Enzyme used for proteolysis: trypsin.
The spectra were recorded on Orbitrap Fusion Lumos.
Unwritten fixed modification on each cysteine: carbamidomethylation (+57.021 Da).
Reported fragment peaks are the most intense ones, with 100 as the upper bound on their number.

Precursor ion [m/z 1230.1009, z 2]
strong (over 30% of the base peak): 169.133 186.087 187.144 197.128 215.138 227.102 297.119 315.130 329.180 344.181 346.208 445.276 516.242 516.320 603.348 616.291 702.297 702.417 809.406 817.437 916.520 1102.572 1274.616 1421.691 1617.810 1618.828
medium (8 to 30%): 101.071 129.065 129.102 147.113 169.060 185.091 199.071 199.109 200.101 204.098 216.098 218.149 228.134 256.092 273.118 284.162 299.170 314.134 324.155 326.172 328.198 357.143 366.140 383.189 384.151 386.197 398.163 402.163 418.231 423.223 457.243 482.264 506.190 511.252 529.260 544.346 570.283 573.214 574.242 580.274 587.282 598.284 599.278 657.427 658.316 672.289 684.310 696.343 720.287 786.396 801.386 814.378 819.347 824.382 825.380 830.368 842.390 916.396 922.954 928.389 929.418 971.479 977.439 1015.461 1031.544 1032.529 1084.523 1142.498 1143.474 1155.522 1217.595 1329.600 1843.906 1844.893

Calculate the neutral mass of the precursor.
(m/z − 1.00728) × 2 = 2458.187 Da.

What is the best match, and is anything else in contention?
TIEGQSPEPVFGDADVDVSAVQAK (99%)

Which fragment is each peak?
y6 603.348; y14 1421.691; y13 1274.616; a2 187.144; y4 445.276; y7 702.417; y11 1102.572; int(PE) 227.102; y8 817.437; y3 346.208; int(EGQ-18) 297.119; b2 215.138; y3-17 329.180; y16 1617.810; int(GQ) 186.087; b6 616.291; b2-18 197.128; int(PVFGD) 516.242; b3 344.181; int(EGQ) 315.130; y5 516.320; y16(2+) 809.406; y9 916.520; y3-18 328.198; y10 1031.544; int(SPE) 314.134; y2 218.149; int(PEP) 324.155; int(PEPV) 423.223; int(GQS) 273.118; y1-18 129.102; int(PE-28) 199.109; b5-18 511.252; int(AVQ) 299.170; y18 1843.906; b3-18 326.172; b8-18 824.382; int(EGQS) 402.163; int(QS) 216.098; b5 529.260; immonium Q 101.071; y12 1217.595; b6-18 598.284; y1 147.113; int(QA) 200.101; int(SP) 185.091; b4-18 383.189; int(VQ) 228.134; b8 842.390; int(PVFGDA) 587.282

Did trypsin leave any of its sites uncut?
Zero.

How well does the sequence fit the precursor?
The error is +0.4 ppm, given a calculated m/z of 1230.1005.

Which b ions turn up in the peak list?
b2, b3, b5, b6 and b8.